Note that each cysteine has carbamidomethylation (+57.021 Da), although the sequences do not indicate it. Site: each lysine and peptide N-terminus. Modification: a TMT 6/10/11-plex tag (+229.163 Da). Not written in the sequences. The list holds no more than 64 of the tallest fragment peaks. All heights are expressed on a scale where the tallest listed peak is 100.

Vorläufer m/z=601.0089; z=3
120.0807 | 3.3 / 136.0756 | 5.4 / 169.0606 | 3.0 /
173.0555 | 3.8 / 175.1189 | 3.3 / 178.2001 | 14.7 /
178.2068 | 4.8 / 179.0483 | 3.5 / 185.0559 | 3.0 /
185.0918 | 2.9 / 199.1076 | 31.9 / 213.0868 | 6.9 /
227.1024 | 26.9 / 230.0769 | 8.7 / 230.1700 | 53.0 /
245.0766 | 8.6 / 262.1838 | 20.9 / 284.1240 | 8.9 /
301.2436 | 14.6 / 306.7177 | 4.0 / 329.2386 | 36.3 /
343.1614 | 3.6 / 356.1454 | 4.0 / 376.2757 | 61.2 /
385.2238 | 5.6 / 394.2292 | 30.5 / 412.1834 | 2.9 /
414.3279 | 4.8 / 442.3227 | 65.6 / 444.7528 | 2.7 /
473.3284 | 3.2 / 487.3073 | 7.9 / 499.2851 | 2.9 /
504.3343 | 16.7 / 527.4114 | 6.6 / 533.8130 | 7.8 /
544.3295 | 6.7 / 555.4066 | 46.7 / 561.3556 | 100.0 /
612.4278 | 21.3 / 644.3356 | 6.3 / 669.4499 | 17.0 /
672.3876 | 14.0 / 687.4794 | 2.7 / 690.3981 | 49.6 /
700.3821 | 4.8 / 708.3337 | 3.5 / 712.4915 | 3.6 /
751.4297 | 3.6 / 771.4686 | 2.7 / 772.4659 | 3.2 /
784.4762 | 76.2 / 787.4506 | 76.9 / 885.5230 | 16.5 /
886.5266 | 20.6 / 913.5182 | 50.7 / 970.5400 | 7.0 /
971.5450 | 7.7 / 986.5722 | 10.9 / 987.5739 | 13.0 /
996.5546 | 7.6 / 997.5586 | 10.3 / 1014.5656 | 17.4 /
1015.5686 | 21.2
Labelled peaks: [(376.2757, "y_1 +K"), (504.3343, "y_2 +Q"), (561.3556, "y_3 +G"), (690.3981, "y_4 +E"), (787.4506, "y_5 +P"), (394.2292, "y_5²⁺"), (444.7528, "y_6²⁺ +T"), (329.2386, "b_1 +V"), (442.3227, "b_2 +L"), (555.4066, "b_3 +I"), (612.4278, "b_4 +G"), (669.4499, "b_5 +G"), (784.4762, "b_6 +D"), (913.5182, "b_7 +E"), (1014.5656, "b_8 +T"), (487.3073, "y_2-NH3"), (544.3295, "y_3-NH3"), (672.3876, "y_4-H2O"), (385.2238, "y_5-H2O²⁺"), (996.5546, "b_8-H2O"), (301.2436, "a_1"), (414.3279, "a_2"), (527.4114, "a_3"), (885.5230, "a_7"), (986.5722, "a_8"), (173.0555, "int GD"), (199.1076, "int TP"), (227.1024, "int PE"), (230.0769, "int GGD"), (245.0766, "int DE"), (284.1240, "int PEG"), (343.1614, "int IGGD"), (412.1834, "int PEGQ"), (230.1700, "intact tag"), (987.5739, "a_8 13C"), (1015.5686, "b_8 13C")]
Putative peptide: VLIGGDETPEGQK (0.99)
Calculated mass: 1800.0035 Da
Error: +0.8 ppm
Matched intensity: 85%
Measured neutral mass: 1800.005 Da
Residues the ladder does not order: none

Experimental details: The material is from Mus musculus. Recorded for this sample: run type: fraction series; material: liver; genotype: Hlcs floxed; time: 24 h fasted; tmt mix: eGFP-injected control and iCre-injected Hlcs liver knockout; fraction: 2. The protease here was trypsin. Tandem mass spectra were obtained on Orbitrap Fusion Lumos by means of HCD fragmentation.